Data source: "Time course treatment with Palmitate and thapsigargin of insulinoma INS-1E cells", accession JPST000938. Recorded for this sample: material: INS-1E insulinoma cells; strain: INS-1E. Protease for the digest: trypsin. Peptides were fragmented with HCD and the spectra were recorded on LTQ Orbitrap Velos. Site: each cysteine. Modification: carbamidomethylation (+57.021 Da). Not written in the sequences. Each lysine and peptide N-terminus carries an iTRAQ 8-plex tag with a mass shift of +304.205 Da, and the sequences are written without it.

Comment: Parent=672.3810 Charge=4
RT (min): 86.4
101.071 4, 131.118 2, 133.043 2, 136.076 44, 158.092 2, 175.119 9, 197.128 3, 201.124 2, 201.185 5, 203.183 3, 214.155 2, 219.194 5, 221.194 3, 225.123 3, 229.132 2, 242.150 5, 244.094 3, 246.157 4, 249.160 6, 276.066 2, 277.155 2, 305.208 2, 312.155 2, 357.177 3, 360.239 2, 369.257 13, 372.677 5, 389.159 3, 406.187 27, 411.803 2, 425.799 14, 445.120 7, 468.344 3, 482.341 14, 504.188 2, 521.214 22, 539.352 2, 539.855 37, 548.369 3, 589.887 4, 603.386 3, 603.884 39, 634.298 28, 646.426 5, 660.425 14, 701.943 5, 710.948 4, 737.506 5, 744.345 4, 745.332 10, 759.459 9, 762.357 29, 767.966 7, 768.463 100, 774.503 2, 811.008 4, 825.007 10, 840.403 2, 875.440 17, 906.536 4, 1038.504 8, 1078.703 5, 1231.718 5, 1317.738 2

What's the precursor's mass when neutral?
The calculation (m/z − 1.00728) × 4 returns 2685.495 Da.

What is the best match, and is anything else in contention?
KLLDQLTDIYLQLDCAR
Confidence: 99%

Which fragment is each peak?
| m/z | ion |
|---|---|
| 101.07 | imm(Q) |
| 133.04 | imm(C(cam)) |
| 136.08 | imm(Y) |
| 158.09 | y1-NH3 |
| 175.12 | y1 |
| 214.16 | internal-QL-CO |
| 229.13 | y2-NH3 |
| 242.15 | internal-QL |
| 244.09 | internal-DQ |
| 246.16 | y2 |
| 249.16 | internal-IY-CO |
| 276.07 | internal-DC |
| 277.16 | internal-IY |
| 305.21 | cleaved tag |
| 357.18 | internal-LDQ |
| 369.26 | b1^2 |
| 372.68 | y6-H2O^2 |
| 389.16 | y3-NH3 |
| 406.19 | y3 |
| 425.80 | b2^2 |
| 482.34 | b3^2 |
| 504.19 | y4-NH3 |
| 521.21 | y4 |
| 539.86 | b4^2 |
| 603.88 | b5^2 |
| 634.30 | y5 |
| 660.43 | b6^2 |
| 701.94 | b7-H2O^2 |
| 710.95 | b7^2 |
| 737.51 | b1 |
| 744.35 | y6-H2O |
| 745.33 | y6-NH3 |
| 759.46 | b8-H2O^2 |
| 762.36 | y6 |
| 768.46 | b8^2 |
| 825.01 | b9^2 |
| 875.44 | y7 |
| 906.54 | b10^2 |
| 1038.50 | y8 |
| 1078.70 | b4 |

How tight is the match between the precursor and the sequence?
The calculated m/z is 672.3819, so the error is -1.3 ppm.

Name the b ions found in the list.
b1, b2, b3, b4, b5, b6, b7, b8, b9 and b10.

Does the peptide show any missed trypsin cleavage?
The number of missed sites is 1: after K1.